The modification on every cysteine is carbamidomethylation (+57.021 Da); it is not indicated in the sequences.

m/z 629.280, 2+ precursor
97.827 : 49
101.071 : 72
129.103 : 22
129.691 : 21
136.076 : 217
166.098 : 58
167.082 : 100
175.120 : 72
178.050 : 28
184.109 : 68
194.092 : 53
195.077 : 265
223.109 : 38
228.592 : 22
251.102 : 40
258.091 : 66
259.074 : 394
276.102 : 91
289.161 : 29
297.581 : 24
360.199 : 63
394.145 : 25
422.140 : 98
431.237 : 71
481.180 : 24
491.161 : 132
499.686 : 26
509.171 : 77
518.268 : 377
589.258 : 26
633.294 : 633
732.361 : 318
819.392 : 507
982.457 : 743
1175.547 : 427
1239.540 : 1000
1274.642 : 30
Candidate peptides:
#1 QM[Oxidation]YSVDSAANR (0.99)
Chemical formula: C50H80N16O20S
Monoisotopic mass: 1256.5456 Da
Explained intensity: 62%
Backbone bonds with an ion: 9 of 10
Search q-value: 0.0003
From protein: Acetyltransferase PA5475 (PA5475, Q9HT95)
Location: 147-157
Precursor neutral mass: 1256.545 Da
Labelled peaks: y1+ (175.120), y2+ (289.161), y3+ (360.199), y4+ (431.237), y5+ (518.268), y6+ (633.294), y7+ (732.361), y8+ (819.392), y9+ (982.457), b2+ (276.102), b2-H2O+ (258.091), b2-NH3+ (259.074), b3-NH3+ (422.140), b4-NH3+ (509.171), a1+ (101.071), internal YS-CO (223.109), internal YS (251.102), immonium Y (136.076)

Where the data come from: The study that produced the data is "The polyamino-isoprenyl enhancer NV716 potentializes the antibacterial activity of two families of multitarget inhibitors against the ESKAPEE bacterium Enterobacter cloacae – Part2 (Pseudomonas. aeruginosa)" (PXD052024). The sample originates from Pseudomonas aeruginosa BWHPSA046. Conditions of this sample: strain: PAO1; material: total cell lysate; extract: streptavidin enrichment of desthiobiotin-clicked proteins. Digested with trypsin. Note that the instrument was Q Exactive Plus. Fragment peaks have been charge-reduced to 1+ wherever their charge could be determined.